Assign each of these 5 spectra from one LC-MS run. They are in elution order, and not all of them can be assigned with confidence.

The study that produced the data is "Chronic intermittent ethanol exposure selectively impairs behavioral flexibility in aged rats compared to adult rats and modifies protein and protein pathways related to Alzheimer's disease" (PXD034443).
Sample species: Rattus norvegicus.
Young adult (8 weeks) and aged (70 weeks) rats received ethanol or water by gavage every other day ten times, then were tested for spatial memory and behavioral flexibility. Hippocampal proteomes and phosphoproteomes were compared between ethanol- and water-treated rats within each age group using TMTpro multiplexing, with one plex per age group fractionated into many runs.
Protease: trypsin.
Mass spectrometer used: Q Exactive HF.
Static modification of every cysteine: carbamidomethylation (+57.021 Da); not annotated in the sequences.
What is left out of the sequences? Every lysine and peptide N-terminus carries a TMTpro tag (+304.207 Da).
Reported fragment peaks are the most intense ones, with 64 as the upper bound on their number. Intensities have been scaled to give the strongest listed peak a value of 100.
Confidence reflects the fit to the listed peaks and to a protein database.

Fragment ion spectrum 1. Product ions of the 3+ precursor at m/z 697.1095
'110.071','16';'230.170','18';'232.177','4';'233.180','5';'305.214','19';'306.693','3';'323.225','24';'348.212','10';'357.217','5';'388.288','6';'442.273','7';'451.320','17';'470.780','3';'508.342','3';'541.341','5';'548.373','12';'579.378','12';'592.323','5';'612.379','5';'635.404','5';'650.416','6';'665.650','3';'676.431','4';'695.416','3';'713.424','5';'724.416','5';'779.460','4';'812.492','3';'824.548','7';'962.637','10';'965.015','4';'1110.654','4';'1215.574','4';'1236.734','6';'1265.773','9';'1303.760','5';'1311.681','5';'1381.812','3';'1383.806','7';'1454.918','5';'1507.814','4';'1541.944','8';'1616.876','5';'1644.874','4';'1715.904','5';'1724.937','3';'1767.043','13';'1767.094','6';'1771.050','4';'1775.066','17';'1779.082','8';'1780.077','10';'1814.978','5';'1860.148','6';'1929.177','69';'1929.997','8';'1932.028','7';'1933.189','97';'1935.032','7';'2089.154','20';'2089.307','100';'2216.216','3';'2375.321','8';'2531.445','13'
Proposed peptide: not identified

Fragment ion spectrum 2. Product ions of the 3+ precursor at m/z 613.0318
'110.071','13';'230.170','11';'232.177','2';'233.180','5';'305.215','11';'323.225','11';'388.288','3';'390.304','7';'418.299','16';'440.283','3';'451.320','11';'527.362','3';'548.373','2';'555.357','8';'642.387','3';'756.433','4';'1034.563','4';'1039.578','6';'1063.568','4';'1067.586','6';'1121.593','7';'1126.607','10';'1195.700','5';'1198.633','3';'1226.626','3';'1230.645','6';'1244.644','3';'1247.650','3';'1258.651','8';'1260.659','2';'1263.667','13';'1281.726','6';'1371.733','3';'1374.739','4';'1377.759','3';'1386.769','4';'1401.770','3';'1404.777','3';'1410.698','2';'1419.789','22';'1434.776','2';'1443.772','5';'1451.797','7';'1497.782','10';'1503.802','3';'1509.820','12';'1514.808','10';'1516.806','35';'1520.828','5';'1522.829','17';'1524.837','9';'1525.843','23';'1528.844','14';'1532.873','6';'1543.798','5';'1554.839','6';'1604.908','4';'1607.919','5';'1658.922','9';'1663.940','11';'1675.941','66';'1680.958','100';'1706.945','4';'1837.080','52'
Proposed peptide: no reliable match

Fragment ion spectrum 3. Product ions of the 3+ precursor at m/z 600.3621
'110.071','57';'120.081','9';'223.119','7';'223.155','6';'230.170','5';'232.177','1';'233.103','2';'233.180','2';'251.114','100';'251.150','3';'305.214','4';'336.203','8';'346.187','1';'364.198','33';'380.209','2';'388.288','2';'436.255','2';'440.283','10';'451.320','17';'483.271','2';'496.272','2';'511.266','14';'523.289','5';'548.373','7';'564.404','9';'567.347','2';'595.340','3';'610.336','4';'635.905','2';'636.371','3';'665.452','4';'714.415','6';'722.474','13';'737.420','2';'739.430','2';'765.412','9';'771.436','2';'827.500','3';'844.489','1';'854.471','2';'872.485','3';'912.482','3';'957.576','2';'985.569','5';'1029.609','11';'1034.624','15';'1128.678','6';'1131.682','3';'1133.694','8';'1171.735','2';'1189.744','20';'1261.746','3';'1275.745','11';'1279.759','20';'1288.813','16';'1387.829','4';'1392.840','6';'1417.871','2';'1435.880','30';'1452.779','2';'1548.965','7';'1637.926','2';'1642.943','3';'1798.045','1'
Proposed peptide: VYGLPWGIGTK, doubtful or YLAPSGPSGTLK, doubtful
Different peptides fit this precursor.
Fragment assignments (top candidate):
451.320	y1
722.474	y4
305.214	intact tag
567.347	b2

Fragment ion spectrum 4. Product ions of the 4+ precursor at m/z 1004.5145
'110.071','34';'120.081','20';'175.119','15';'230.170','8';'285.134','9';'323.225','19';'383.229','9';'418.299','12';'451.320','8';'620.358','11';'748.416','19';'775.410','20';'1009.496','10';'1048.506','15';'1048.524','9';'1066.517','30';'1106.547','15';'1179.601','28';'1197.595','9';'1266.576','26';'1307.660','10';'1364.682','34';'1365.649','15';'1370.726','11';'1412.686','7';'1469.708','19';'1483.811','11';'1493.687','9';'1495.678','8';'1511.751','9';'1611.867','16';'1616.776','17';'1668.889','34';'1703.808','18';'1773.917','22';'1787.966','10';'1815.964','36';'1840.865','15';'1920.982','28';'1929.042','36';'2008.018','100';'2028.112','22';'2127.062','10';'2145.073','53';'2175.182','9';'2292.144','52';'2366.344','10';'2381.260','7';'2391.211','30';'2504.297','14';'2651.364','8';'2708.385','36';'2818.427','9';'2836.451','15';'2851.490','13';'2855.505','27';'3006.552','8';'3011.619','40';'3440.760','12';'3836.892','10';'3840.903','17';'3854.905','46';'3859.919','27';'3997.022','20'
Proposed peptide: unknown

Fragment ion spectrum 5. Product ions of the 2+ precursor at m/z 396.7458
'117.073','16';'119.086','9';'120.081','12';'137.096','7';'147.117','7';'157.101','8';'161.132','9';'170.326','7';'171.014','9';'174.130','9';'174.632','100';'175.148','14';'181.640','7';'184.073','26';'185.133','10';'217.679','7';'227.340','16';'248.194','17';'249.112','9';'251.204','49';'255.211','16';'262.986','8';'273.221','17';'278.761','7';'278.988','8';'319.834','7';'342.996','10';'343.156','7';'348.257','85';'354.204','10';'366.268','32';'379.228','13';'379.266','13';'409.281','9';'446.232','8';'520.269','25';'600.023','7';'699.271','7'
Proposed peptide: unknown